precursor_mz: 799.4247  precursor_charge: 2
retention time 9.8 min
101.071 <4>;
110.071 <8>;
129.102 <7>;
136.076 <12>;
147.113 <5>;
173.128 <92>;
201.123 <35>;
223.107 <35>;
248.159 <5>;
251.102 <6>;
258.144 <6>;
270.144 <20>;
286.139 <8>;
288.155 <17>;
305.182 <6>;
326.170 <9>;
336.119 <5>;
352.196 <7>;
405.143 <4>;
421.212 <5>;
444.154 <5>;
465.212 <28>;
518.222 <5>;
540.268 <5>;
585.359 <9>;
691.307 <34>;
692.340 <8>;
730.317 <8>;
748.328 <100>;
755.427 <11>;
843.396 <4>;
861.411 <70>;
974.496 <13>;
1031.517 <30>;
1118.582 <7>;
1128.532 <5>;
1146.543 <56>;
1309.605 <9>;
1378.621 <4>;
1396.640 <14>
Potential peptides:
1. TLHQGEESLLELTK: 90%
Modified residues: none; Calculated monoisotopic mass: 1596.8359 Da; Precursor error: -0.7 ppm; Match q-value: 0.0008
Annotation: 585.359 = y_5-H2O, 110.071 = imm. H, 352.196 = b_3, 1118.582 = y_10, 129.102 = y_1-H2O, 147.113 = y_1, 248.159 = y_2, 101.071 = imm. Q

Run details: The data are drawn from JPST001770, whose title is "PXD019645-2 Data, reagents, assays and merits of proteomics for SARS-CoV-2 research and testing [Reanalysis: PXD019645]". The digestion used trypsin. The data come from Orbitrap Fusion Lumos.